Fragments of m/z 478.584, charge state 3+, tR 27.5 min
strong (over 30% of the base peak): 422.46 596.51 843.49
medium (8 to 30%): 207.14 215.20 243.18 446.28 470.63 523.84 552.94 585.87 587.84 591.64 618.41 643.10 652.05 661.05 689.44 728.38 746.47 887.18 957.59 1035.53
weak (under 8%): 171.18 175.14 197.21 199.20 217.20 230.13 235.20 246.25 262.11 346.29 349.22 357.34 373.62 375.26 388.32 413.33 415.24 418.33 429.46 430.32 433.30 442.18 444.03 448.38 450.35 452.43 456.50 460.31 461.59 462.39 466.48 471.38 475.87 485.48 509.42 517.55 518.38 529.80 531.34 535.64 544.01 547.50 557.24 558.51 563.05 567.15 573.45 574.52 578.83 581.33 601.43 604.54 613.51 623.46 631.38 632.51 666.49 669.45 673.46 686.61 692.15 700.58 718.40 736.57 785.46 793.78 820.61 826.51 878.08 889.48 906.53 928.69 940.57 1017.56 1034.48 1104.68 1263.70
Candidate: LESFNPGASIKDR
Assignment confidence: 99%
PTMs: none
Formula: C62H100N18O21
Backbone bonds with an ion: 11 of 12
Stretches of unproven order: K11-D12
Labelled peaks: y8 = 843.49 | y8++ = 422.46 | y11++ = 596.51 | a2 = 215.20 | y12++ = 661.05 | y9 = 957.59 | y7 = 746.47 | y5 = 618.41 | y12-H2O++ = 652.05 | b7-NH3 or y7-H2O = 728.38 | b2 = 243.18 | y6 = 689.44 | y10++ = 552.94 | y3 = 418.33 | y4 = 531.34 | y1 = 175.14 | y10 = 1104.68

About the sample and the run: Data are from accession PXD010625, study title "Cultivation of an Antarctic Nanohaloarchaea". Recorded for this sample: run type: fraction series; organism: Candidatus Nanohaloarchaeum antarcticus with Halorubrum lacusprofundi (enrichment co-culture); material: cells (whole cell protein extract); extract: SDS-PAGE gel slice, in-gel trypsin digest; fraction: gel slice below 52 kDa. Enzyme: trypsin. These spectra were measured on Orbitrap Fusion Lumos. Fragment m/z values are accurate only to about 0.5.